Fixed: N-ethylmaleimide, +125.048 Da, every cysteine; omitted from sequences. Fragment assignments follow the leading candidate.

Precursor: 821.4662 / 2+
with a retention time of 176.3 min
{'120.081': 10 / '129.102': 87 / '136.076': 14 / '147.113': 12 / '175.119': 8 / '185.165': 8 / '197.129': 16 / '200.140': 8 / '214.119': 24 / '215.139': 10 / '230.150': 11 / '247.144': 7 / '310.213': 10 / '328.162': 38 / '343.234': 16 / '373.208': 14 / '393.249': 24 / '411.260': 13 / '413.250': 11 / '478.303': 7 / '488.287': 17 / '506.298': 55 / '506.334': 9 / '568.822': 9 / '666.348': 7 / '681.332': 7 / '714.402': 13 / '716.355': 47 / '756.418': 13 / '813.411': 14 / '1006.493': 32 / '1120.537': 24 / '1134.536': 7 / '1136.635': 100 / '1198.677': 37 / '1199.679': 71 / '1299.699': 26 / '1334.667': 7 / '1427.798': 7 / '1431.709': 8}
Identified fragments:
* 147.113 = y_1 +K
* 666.348 = y_5
* 813.411 = y_6 +F
* 1136.635 = y_9 +PLL
* 568.822 = y_9^2+
* 1299.699 = y_10 +Y
* 1427.798 = y_11 +K
* 714.402 = y_11^2+
* 215.139 = b_2 +LT
* 343.234 = b_3 +K
* 506.298 = b_4 +Y
* 129.102 = y_1-H2O
* 756.418 = y_12-NH3^2+
* 197.129 = b_2-H2O
* 488.287 = b_4-H2O
* 478.303 = a_4
* 120.081 = F immonium
* 136.076 = Y immonium
Shortlist:
- LTKYPLLFENLYK [very strong]
Modifications: none
Theoretical neutral mass: 1640.9178 Da
Precursor mass error: +0.0 ppm
Intensity explained: 51%
Backbone bonds with an ion: 6 of 12
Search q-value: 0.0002
Precursor neutral mass: 1640.918 Da

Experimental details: Source organism: Drosophila melanogaster. Sample details: strain: S2R+; material: cells; genotype: control knockdown (lacZ dsRNA). Digested with trypsin. MS instrument: Q Exactive Plus | fragmentation: HCD.